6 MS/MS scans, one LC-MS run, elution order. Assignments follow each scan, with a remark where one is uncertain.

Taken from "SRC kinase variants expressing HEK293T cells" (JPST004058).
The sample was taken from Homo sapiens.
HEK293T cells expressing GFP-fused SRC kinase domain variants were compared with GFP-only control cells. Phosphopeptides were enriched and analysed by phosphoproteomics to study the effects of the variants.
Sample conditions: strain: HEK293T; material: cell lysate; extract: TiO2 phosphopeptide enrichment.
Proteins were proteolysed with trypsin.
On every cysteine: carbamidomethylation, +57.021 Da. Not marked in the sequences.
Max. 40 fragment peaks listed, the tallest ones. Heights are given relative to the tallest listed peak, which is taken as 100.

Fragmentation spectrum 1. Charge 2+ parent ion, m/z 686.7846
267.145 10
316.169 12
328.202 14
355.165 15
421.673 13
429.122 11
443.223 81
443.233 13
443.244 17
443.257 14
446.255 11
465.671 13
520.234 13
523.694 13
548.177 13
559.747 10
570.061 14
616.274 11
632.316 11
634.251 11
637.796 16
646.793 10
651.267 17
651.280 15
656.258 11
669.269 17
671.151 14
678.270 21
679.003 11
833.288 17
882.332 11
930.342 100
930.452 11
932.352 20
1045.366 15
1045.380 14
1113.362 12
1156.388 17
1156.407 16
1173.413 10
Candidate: AKQDPSY(ph)Y(ph)LK 99%
Modified residues: phosphorylation on Y7 and phosphorylation on Y8; Monoisotopic mass: 1371.5513 Da; Error: +2.4 ppm; Protein's organism: Homo sapiens; Order taken from the database: S6-Y8, L9-K10
Explained peaks:
| m/z | ion |
|---|---|
| 833.288 | y5 |
| 930.342 | y6 |
| 465.671 | y6++ |
| 1045.366 | y7 |
| 1173.413 | y8 |
| 651.267 | y9++ |
| 328.202 | b3 |
| 443.223 | b4 |
| 1113.362 | b8 |
| 1156.407 | y8-NH3 |
| 548.177 | b8-H2O++ |
| 637.796 | prec-H3PO4++ |
| 678.270 | prec-NH3++ |
| 671.151 | int. PSY(ph)Y(ph) |

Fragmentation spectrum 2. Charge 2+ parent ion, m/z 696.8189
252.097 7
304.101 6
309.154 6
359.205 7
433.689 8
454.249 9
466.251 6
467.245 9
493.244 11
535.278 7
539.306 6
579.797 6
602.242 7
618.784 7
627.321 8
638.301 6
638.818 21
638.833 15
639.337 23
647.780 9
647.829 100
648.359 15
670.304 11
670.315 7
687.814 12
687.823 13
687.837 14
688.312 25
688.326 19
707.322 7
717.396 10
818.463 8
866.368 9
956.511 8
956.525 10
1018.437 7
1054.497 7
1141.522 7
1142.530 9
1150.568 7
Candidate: HNSAS(ph)VENVSLR 75%; HNSASVENVS(ph)LR 10%; HNS(ph)ASVENVSLR 5%
Protein's organism: Homo sapiens
Explained peaks for the first candidate:
| m/z | ion |
|---|---|
| 717.396 | y6 |
| 1054.497 | y9 |
| 1141.522 | y10 |
| 956.511 | y9-H3PO4 |
| 707.322 | b7-H3PO4 |
| 647.829 | prec-H3PO4++ |
| 687.814 | prec-H2O++ |
| 688.312 | prec-NH3++ |
| 1142.530 | y10 iso1 |

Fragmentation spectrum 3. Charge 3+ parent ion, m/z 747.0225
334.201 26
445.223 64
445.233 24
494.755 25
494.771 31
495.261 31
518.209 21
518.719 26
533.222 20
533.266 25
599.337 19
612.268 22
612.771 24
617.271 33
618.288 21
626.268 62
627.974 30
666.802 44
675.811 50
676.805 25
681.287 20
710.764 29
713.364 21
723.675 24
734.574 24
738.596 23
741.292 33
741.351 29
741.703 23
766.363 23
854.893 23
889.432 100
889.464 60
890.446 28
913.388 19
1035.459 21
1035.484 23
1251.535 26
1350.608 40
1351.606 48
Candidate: AVY(ph)EDRPPGSVVPTSAAEASR 90%
Modified residues: phosphorylation on Y3; Monoisotopic mass: 2238.0318 Da; Error: +6.2 ppm; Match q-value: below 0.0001; Protein's organism: Homo sapiens; Order taken from the database: A1-R6, P7-G9, S10-V11, P13-A16, A17-R21
Explained peaks:
| m/z | ion |
|---|---|
| 533.266 | y5 |
| 889.432 | y9 |
| 445.223 | y9++ |
| 494.755 | y10++ |
| 713.364 | y15++ |
| 533.222 | b9++ |
| 1251.535 | b11 |
| 626.268 | b11++ |
| 1350.608 | b12 |
| 675.811 | b12++ |
| 617.271 | b11-H2O++ |
| 666.802 | b12-H2O++ |
| 741.351 | prec-NH3+++ |
| 495.261 | y10++ iso1 |
| 1351.606 | b12 iso1 |

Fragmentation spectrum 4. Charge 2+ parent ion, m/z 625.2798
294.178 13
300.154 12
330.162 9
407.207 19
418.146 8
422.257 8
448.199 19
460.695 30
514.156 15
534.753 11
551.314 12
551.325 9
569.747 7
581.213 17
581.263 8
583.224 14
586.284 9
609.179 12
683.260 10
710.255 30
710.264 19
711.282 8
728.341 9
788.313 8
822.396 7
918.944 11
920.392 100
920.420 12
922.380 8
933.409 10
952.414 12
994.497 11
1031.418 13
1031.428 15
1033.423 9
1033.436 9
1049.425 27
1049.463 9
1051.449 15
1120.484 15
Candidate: TVEPLEYY(ph)R 90%; TVEPLEY(ph)YR 5%
Modified residues: phosphorylation on Y8; Monoisotopic mass: 1248.5428 Da; Error: +1.8 ppm; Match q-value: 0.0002; Protein's organism: Homo sapiens; Order taken from the database: T1-V2, P4-L5, Y8-R9
Explained peaks for the first candidate:
| m/z | ion |
|---|---|
| 418.146 | y2 |
| 581.213 | y3 |
| 710.255 | y4 |
| 920.392 | y6 |
| 460.695 | y6++ |
| 1049.425 | y7 |
| 330.162 | b3 |
| 1031.428 | y7-H2O |

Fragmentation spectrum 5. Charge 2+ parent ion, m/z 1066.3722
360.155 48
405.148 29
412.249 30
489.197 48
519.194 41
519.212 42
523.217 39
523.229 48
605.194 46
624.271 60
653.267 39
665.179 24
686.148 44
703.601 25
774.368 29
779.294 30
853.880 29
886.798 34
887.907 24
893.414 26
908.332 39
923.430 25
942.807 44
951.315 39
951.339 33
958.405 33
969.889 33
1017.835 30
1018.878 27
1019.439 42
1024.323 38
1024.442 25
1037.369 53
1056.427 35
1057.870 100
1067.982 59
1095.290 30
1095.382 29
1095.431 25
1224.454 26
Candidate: VMEYEY(ph)EAEMEETY(ph)R 85%; VMEY(ph)EYEAEMEETY(ph)R 10%
Modified residues: phosphorylation on Y6 and phosphorylation on Y14; Monoisotopic mass: 2130.7241 Da; Error: +2.7 ppm; Protein's organism: Homo sapiens; Order taken from the database: V1-M2, E5-E7, M10-E12, T13-R15
Explained peaks for the first candidate:
| m/z | ion |
|---|---|
| 519.194 | y3 |
| 908.332 | y6 |
| 1037.369 | y7 |
| 886.798 | y12++ |
| 951.315 | y13++ |
| 360.155 | b3 |
| 523.217 | b4 |
| 1024.323 | b7 |
| 1095.382 | b8 |
| 942.807 | y13-NH3++ |
| 1057.870 | prec-NH3++ |

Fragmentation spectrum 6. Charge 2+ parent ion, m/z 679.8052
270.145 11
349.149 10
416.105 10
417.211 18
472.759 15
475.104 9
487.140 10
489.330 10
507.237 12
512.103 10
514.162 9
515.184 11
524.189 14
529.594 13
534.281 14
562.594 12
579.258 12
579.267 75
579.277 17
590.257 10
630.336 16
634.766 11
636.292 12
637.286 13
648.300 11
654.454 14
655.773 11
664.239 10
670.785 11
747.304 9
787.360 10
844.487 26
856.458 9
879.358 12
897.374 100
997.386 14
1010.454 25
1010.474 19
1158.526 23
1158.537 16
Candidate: SNFIYGSY(ph)LSK 90%
Modified residues: phosphorylation on Y8; Monoisotopic mass: 1357.5955 Da; Error: +0.2 ppm; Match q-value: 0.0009; Protein's organism: Homo sapiens; Order taken from the database: Y5-S7, Y8-K11
Explained peaks:
| m/z | ion |
|---|---|
| 590.257 | y4 |
| 897.374 | y7 |
| 1010.454 | y8 |
| 579.267 | y9++ |
| 636.292 | y10++ |
| 349.149 | b3 |
| 879.358 | y7-H2O |